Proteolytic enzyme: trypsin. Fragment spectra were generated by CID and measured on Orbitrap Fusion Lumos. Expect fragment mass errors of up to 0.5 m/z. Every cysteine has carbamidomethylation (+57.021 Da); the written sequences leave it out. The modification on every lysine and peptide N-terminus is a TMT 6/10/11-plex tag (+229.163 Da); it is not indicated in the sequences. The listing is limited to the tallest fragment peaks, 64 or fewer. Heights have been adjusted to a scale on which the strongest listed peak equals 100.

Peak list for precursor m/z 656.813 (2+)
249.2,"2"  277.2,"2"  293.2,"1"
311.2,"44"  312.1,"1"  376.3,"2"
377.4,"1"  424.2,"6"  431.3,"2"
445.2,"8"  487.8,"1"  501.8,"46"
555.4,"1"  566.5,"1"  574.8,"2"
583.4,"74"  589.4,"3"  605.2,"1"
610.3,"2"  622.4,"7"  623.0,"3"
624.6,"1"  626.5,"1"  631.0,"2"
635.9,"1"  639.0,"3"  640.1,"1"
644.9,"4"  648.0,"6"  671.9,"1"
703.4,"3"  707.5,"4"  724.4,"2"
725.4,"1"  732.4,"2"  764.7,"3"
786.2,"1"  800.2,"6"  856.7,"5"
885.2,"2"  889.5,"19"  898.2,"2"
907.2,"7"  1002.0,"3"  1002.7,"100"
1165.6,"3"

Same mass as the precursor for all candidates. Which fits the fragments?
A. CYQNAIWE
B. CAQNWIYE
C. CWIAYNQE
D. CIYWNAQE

B, CAQNWIYE.

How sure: 99%
Peak labels: 1002.7: b6, 311.2: y2, 889.5: b5, 648.0: prec-H2O^2, 424.2: y3, 707.5: y5-NH3, 703.4: b4, 1165.6: b7, 589.4: b3, 724.4: y5, 610.3: y4, 725.4: y5+i